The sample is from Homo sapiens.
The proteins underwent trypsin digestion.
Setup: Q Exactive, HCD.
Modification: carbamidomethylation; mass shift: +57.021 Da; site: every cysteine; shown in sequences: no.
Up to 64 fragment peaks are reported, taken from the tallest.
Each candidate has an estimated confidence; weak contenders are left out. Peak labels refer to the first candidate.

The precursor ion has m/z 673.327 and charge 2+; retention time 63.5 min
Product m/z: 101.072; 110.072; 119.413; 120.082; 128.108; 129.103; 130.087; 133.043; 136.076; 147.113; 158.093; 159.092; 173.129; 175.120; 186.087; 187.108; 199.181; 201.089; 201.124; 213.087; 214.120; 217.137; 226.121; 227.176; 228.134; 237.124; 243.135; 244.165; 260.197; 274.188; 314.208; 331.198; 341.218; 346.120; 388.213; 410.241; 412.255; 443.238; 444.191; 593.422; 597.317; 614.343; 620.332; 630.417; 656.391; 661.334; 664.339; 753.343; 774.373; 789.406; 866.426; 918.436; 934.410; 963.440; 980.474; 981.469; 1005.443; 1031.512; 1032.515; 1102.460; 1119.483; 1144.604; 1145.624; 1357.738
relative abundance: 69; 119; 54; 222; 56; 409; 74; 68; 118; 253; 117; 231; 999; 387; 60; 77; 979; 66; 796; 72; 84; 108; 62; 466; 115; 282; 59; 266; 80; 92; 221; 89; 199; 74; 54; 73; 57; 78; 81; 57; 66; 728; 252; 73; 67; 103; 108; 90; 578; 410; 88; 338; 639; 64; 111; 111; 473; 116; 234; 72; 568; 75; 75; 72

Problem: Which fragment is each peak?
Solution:
| m/z | ion |
|---|---|
| 175.12 | y1 |
| 274.19 | y2 |
| 614.34 | y5 |
| 774.37 | y6 |
| 934.41 | y7 |
| 1005.44 | y8 |
| 1119.48 | y9 |
| 227.18 | b2 |
| 341.22 | b3 |
| 412.26 | b4 |
| 158.09 | y1-17 |
| 443.24 | y3-17 |
| 597.32 | y5-17 |
| 1102.46 | y9-17 |
| 199.18 | a2 |
| 186.09 | internal-NA |
| 228.13 | internal-LN |
| 346.12 | internal-NAC |
| 133.04 | C(cam) immonium |
| 159.09 | W immonium |

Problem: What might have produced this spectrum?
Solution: LLNACCPGWVR (confidence 99%)

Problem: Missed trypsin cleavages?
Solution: No missed sites.

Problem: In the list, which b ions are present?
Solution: b2, b3 and b4.

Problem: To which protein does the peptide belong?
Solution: Carbonyl reductase [NADPH] 1 (CBR1, P16152), residues 222 to 232.